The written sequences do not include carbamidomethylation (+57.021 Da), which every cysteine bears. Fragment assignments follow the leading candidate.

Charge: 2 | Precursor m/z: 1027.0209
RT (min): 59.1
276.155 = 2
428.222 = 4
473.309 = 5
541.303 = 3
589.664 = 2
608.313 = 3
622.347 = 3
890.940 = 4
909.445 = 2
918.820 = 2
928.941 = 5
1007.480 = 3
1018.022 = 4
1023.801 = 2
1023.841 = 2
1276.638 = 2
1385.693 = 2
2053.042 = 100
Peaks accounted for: y2 = 276.155, b4 = 428.222, b5 = 541.303, y9 = 1007.480, precursor-18^2 = 1018.022, b11 = 1276.638
First choice: INAEIETFKTESDSLVEK
Estimated confidence: 0.90
Mods: none
Precursor mass error: +0.5 ppm
Bonds covered: 5 of 17
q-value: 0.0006
Protein's organism: Flavobacterium johnsoniae
Observed mass: 2052.027 Da

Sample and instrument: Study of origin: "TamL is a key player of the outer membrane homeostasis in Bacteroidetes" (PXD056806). The material is from Flavobacterium johnsoniae. Conditions of this sample: medium: CYE medium. Enzyme used for proteolysis: trypsin. These spectra were measured on timsTOF Pro.